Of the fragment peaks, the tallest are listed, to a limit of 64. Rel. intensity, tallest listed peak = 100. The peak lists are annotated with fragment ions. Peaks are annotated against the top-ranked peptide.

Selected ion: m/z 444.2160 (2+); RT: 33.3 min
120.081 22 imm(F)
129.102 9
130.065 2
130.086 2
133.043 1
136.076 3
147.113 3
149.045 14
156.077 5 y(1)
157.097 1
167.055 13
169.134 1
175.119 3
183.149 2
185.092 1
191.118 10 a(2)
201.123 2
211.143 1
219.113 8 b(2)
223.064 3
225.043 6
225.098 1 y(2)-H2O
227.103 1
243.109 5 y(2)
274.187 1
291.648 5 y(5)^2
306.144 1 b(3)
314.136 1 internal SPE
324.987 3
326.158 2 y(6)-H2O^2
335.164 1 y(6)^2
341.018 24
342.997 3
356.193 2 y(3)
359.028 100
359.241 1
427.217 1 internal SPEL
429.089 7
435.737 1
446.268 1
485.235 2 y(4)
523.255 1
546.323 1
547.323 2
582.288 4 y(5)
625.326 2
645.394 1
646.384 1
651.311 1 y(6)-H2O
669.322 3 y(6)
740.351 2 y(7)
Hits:
* FASPELSH (prob. 99%)
Precursor mass error: -1.2 ppm
Cleavages seen: 7 of 7
Source protein: Complement component c3-1 (C3, F8R8R0)
Species: Dicentrarchus labrax
Neutral mass: 886.417 Da
Order not fixed by the main ion series: none

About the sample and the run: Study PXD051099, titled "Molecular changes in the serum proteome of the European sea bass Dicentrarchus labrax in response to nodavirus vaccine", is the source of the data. Sample origin: Dicentrarchus labrax. Protein cleavage by trypsin. Instrument for these spectra: Orbitrap Exploris 480.